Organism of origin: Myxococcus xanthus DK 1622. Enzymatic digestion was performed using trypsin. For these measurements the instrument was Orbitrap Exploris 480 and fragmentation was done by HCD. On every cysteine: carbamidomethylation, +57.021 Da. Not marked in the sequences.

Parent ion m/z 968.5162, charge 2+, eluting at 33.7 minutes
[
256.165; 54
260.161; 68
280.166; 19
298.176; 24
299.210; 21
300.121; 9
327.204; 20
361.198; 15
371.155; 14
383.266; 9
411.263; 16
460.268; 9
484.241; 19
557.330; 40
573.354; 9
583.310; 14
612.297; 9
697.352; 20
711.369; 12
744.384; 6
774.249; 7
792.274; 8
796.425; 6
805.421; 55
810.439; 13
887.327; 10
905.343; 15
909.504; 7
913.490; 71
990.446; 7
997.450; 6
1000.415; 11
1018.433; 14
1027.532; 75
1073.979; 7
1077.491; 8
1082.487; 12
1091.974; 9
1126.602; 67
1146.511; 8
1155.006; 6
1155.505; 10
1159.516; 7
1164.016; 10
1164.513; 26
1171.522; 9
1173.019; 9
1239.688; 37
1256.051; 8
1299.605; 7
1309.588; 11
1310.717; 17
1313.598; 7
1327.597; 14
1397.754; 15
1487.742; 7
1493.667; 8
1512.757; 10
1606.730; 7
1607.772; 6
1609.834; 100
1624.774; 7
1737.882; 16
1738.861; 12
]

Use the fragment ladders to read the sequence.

Precursor record: m/z 968.5162 | charge 2+ | neutral mass 1935.018 Da.

Stepping through the y ions from the C-terminus, beginning from water plus a proton (19.018):
y2 361.198: +342.180 = perhaps R + W (order unknown)
y3 460.268: +99.070 = V
y4 573.354: +113.086 = L/I
y ion 913.490: +340.136 = a stretch of undetermined residues
y ion 1027.532: +114.042 = N
y ion 1126.602: +99.070 = V
y ion 1239.688: +113.086 = L/I
y ion 1310.717: +71.029 = A
y ion 1397.754: +87.037 = S
y ion 1609.834: +212.080 = perhaps D + P (order unknown)
y ion 1737.882: +128.048 = perhaps Q, or A + G (order unknown)
MH+ exceeds the last y ion by 198.14, corresponding to a mass that would fit V + V

Beginning at a proton (1.007), read the b ions from the N-terminus:
b ion 256.165: +255.158 = perhaps R + V (order unknown)
b ion 327.204: +71.039 = A
b ion 697.352: +370.148 = a stretch of undetermined residues
b ion 810.439: +113.087 = L/I
b ion 909.504: +99.065 = V

From b 256.165, y 1737.882 and the neutral mass: 57.01 = G

What the steps support is [198.14]GA[212.080]SALVN[340.136]LV[342.180]; they leave the rest open. L = Leu or Ile.

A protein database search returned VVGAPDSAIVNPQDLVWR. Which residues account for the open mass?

Gap 198.14 -> VV (198.137)
Gap 212.080 -> PD (212.080)
Gap 340.136 -> PQD (340.138)
Gap 342.180 -> WR (342.180)
The peptide's calculated mass is 1935.021 Da.

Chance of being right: 99%
Peaks accounted for:
b3+	256.165
a4+	299.210
int. PDS	300.121
b4+	327.204
y2+	361.198
int. APDS	371.155
y3+	460.268
int. PDSAI	484.241
y4+	573.354
int. PDSAIV	583.310
b8+	697.352
y14++	805.421
b9+	810.439
b10+	909.504
y7+	913.490
y8+	1027.532
y9+	1126.602
y10+	1239.688
y11+	1310.717
y12+	1397.754
y14+	1609.834
y16+	1737.882